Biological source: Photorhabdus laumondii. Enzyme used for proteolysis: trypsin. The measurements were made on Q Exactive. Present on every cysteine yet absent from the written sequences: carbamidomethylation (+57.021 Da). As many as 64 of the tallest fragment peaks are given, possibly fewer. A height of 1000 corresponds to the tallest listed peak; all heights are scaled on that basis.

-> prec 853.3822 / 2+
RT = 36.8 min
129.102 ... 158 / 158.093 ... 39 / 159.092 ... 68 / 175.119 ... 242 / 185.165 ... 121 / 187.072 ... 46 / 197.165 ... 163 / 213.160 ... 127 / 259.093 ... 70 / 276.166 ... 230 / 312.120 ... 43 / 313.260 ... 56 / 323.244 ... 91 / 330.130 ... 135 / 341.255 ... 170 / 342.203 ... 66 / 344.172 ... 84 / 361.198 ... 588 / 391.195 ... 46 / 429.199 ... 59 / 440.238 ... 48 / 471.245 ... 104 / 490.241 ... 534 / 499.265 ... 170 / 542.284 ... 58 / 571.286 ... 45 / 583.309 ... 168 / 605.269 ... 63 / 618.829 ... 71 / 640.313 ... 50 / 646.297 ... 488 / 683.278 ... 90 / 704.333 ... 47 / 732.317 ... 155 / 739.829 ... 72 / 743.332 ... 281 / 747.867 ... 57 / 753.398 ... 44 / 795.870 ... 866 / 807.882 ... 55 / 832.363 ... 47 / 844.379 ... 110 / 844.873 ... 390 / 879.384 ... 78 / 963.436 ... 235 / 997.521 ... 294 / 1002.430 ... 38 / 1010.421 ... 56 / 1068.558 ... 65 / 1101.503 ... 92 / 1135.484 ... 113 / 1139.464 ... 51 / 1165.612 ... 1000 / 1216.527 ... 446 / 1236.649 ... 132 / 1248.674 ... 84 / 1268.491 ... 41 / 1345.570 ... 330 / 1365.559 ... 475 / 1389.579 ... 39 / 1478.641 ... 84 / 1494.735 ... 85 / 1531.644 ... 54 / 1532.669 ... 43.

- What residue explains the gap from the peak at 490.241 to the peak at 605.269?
  Between the peaks lies a gap of 115.028, matching aspartate (D), for which the residue mass is 115.027.

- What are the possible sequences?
  DALDRGDCVVDEWR [99%]

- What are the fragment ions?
  - 158.093: y1-NH3
- 159.092: immonium W
- 175.119: y1
- 187.072: b2
- 344.172: y2-NH3
- 361.198: y2
- 490.241: y3
- 571.286: b5
- 605.269: y4
- 646.297: y10++
- 704.333: y5
- 743.332: b7
- 795.870: y13++
- 844.379: p-H2O++
- 844.873: p-NH3++
- 963.436: y7
- 1002.430: b9
- 1101.503: b10
- 1135.484: y9
- 1216.527: b11
- 1345.570: b12
- 1389.579: y11-NH3
- 1531.644: b13
- 1532.669: b13 13C